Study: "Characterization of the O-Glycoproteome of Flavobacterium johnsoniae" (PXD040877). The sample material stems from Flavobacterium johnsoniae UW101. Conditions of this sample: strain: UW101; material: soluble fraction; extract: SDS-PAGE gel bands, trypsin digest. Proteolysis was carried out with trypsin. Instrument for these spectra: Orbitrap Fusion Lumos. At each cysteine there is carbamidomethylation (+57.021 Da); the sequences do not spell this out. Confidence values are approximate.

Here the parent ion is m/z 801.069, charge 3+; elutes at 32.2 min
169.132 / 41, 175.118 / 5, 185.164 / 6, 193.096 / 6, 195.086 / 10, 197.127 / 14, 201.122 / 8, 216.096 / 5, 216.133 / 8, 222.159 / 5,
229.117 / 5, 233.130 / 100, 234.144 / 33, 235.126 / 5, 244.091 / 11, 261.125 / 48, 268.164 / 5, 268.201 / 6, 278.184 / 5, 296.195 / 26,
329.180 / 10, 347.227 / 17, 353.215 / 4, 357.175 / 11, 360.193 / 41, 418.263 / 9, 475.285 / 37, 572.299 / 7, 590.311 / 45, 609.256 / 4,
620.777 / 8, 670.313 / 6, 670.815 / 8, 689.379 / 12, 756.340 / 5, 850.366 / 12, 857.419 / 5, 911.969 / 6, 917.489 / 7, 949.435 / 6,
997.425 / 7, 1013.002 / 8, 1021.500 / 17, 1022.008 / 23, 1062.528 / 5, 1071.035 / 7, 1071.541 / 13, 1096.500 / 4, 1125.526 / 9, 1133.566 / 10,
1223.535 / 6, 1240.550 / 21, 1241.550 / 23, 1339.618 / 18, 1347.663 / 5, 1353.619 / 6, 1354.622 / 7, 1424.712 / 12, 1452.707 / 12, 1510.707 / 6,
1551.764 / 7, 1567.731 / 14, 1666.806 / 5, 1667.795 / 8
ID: M[Oxidation]LVGYASGREEFKDIVDGALSK
Estimated probability: 90%
Calculated mass: 2400.1995 Da
Share of listed intensity explained: 61%
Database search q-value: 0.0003
Protein match: Nickel-dependent hydrogenase, large subunit (Fjoh_3907, A5FD05)
Protein positions: 392-413
Organism: Flavobacterium johnsoniae
Order not fixed by the main ion series: M1-L2, G4-K13, D14-I15, S21-K22
Assigned peaks: 234.144 [y2 +SK], 347.227 [y3 +L], 418.263 [y4 +A], 475.285 [y5 +G], 590.311 [y6 +D], 689.379 [y7 +V], 917.489 [y9 +DI], 1021.500 [y19 2+], 1071.035 [y20 2+ +V], 261.125 [b2 +M[Oxidation]L], 360.193 [b3 +V], 216.133 [y2-H2O], 201.122 [y4-NH3 2+], 572.299 [y6-H2O], 1013.002 [y19-NH3 2+], 1062.528 [y20-NH3 2+], 197.127 [b2-CH4SO], 296.195 [b3-CH4SO], 353.215 [b4-CH4SO], 233.130 [a2], 216.096 [int ASG], 229.117 [int DI], 244.091 [int DGA], 329.180 [int GALS], 357.175 [int DGAL], 1022.008 [y19 2+ iso1], 1071.541 [y20 2+ iso1]